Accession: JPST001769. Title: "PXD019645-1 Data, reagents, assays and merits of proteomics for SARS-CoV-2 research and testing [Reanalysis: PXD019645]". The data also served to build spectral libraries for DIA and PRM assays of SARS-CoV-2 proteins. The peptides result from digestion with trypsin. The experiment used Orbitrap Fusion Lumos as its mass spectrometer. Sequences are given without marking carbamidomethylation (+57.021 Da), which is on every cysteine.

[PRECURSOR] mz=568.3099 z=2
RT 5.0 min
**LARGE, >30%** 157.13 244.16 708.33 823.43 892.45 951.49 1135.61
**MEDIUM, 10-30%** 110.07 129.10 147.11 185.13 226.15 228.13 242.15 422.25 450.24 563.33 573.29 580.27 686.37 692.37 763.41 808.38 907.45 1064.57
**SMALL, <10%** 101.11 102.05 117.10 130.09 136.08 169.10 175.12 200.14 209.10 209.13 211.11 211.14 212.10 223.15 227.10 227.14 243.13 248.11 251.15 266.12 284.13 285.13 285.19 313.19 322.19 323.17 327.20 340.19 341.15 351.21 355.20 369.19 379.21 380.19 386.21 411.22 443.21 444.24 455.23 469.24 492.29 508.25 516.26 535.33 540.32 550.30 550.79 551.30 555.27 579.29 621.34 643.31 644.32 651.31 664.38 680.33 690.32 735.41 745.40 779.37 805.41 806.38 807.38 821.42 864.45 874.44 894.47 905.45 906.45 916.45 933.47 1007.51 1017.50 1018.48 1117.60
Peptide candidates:
1) ALGAHLEAEPK | very high, 99%
Modifications: none; Precursor error: +1.7 ppm; Intensity explained: 74%; Backbone bonds with an ion: 10 of 10; Neutral mass: 1134.605 Da
Peak assignments: 101.11 K immonium, 102.05 E immonium, 110.07 H immonium, 129.10 y1-H2O+, 130.09 y1-NH3+, 147.11 y1+, 157.13 a2+, 185.13 b2+, 209.10 internal AH, 223.15 internal HL-CO, 226.15 y2-H2O+, 227.10 internal EP, 227.14 y2-NH3+, 242.15 b3+, 243.13 internal LE, 244.16 y2+, 251.15 internal HL, 266.12 internal GAH, 285.19 a4+, 313.19 b4+, 322.19 internal AHL, 355.20 y3-H2O+, 379.21 internal LGAH, 380.19 internal HLE, 422.25 a5+, 443.21 internal LEAE, 444.24 y4+, 450.24 b5+, 535.33 a6+, 555.27 y5-H2O+, 563.33 b6+, 573.29 y5+, 664.38 a7+, 686.37 y6+, 692.37 b7+, 735.41 a8+, 745.40 b8-H2O+, 763.41 b8+, 823.43 y7+, 864.45 a9+, 874.44 b9-H2O+, 892.45 b9+, 894.47 y8+, 933.47 y9-H2O+, 951.49 y9+, 1064.57 y10+, 1135.61 precursor+